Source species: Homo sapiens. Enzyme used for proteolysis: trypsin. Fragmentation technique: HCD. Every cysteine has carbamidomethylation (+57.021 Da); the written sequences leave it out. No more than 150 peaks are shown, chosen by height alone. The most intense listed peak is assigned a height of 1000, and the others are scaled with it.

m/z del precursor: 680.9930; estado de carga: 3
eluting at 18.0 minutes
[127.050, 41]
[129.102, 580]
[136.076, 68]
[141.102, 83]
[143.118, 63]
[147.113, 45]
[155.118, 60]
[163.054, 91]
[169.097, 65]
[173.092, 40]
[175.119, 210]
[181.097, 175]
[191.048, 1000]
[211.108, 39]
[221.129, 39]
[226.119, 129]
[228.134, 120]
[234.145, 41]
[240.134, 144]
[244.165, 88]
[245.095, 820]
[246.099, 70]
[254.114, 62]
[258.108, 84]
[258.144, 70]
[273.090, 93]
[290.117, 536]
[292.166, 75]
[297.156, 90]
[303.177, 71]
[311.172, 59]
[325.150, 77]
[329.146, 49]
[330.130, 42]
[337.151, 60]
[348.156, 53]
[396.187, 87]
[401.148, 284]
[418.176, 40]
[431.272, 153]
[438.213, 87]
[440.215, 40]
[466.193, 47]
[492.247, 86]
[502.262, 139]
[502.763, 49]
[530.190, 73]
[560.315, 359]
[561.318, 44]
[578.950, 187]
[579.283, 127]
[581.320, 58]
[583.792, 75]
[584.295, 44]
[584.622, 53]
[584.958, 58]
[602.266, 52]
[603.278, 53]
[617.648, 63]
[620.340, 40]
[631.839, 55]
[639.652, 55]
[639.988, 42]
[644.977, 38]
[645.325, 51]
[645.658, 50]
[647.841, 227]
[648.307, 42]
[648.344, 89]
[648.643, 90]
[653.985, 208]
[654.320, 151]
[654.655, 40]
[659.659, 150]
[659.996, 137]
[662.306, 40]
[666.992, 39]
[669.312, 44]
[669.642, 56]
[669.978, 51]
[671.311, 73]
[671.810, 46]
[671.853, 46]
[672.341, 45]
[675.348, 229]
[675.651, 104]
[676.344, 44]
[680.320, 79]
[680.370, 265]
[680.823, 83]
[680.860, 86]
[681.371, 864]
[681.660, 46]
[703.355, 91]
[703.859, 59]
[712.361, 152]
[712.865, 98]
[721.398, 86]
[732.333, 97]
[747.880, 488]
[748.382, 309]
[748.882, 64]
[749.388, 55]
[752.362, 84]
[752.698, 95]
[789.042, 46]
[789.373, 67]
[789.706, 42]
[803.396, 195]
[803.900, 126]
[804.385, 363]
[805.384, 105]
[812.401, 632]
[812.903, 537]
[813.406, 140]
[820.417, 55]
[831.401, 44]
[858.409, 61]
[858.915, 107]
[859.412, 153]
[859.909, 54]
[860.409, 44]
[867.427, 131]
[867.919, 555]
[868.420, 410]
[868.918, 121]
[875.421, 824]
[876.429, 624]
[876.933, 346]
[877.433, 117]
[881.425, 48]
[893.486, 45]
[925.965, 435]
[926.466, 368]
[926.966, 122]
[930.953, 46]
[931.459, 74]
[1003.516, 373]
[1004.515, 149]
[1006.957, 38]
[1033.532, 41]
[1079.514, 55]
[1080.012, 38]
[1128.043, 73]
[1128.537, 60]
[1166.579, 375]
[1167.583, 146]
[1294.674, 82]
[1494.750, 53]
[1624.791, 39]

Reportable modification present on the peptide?
Yes. On the peptide: carbamylation on the N-terminus and oxidation on M1.

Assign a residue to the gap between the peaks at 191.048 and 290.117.
A residue mass of 99.068, that of valine (V), matches the observed gap of 99.069.

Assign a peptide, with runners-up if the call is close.
(+43.01)-M(+15.99)VQEAEKYKAEDEKQR - 99%

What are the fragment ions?
136.076 → Y immonium
163.054 → a1
175.119 → y1
191.048 → b1
226.119 → b2-CH4SO
228.134 → internal VQ
240.134 → internal EK-H2O
258.108 → internal QE
258.144 → internal EK
290.117 → b2
292.166 → internal KY
303.177 → y2
329.146 → internal QEA
330.130 → internal EAE
401.148 → b3-NH3
418.176 → b3
431.272 → y3
438.213 → y7++
492.247 → internal AEKY
502.262 → y8++
502.763 → y8++ 13C
530.190 → b4-NH3
560.315 → y4
561.318 → y4 13C
583.792 → y9++
584.295 → y9++ 13C
584.622 → y14+++
584.958 → y14+++ 13C
617.648 → y15+++
647.841 → y10++
648.344 → y10++ 13C
659.659 → p-CH4SO+++
659.996 → p-CH4SO+++ 13C
675.348 → y5
703.355 → y11-H2O++
703.859 → y11-H2O++ 13C
712.361 → y11++
712.865 → y11++ 13C
732.333 → b12-H2O++
747.880 → y12++
748.382 → y12++ 13C
748.882 → y12++ 13C2
749.388 → y12++ 13C3
803.396 → y13-H2O++
803.900 → y13-H2O++ 13C
804.385 → y6
805.384 → y6 13C
812.401 → y13++
812.903 → y13++ 13C
813.406 → y13++ 13C2
867.427 → y14-H2O++
867.919 → y14-NH3++
868.420 → y14-NH3++ 13C
868.918 → y14-NH3++ 13C2
875.421 → y7
876.429 → y7 13C
877.433 → y7 13C2
925.965 → y15++
926.466 → y15++ 13C
926.966 → y15++ 13C2
1003.516 → y8
1004.515 → y8 13C
1166.579 → y9
1167.583 → y9 13C
1294.674 → y10
1494.750 → y12